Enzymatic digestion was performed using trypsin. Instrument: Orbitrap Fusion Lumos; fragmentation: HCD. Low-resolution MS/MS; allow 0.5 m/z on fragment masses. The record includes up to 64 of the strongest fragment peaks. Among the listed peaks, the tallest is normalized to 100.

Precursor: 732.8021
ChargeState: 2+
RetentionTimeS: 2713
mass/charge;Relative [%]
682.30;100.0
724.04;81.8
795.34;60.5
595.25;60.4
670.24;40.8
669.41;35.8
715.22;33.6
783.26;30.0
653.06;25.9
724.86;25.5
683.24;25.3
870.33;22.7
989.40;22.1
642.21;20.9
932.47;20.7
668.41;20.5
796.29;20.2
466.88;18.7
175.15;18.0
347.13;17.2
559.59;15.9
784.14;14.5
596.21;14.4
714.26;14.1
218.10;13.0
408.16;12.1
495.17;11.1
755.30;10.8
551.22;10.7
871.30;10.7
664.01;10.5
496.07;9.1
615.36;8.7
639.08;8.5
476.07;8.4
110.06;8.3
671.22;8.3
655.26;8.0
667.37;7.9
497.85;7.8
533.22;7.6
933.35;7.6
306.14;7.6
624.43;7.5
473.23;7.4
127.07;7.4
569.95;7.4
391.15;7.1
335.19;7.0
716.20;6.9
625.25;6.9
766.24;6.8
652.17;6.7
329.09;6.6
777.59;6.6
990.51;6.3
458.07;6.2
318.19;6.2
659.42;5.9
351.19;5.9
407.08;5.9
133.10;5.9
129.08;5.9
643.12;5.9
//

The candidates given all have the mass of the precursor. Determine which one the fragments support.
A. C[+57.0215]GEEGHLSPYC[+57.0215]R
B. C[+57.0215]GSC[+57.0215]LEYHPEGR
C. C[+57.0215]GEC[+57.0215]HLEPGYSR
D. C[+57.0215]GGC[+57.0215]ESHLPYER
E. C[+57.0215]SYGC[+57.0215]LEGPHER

Pick A, C[+57.0215]GEEGHLSPYC[+57.0215]R. Matched b and y ions: 20 for A, 7 for B, 6 for C, 7 for D and 5 for E.

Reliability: 99%
Annotation:
* 682.30 = y5
* 724.04 = p-18^2+
* 795.34 = y6
* 595.25 = y4
* 670.24 = b6
* 783.26 = b7
* 653.06 = y11^2+
* 683.24 = y5 M+1
* 870.33 = b8
* 989.40 = y8
* 642.21 = a6
* 932.47 = y7
* 796.29 = y6 M+1
* 466.88 = y7^2+
* 175.15 = y1
* 347.13 = b3
* 784.14 = b7 M+1
* 596.21 = y4 M+1
* 218.10 = b2
* 495.17 = y8^2+
* 755.30 = a7
* 871.30 = b8 M+1
* 476.07 = b4
* 110.06 = immonium H
* 671.22 = b6 M+1
* 533.22 = b5
* 933.35 = y7 M+1
* 624.43 = y10^2+
* 335.19 = y2
* 766.24 = b7-17
* 652.17 = b6-18
* 329.09 = b3-18
* 990.51 = y8 M+1
* 458.07 = b4-18
* 318.19 = y2-17
* 133.10 = a1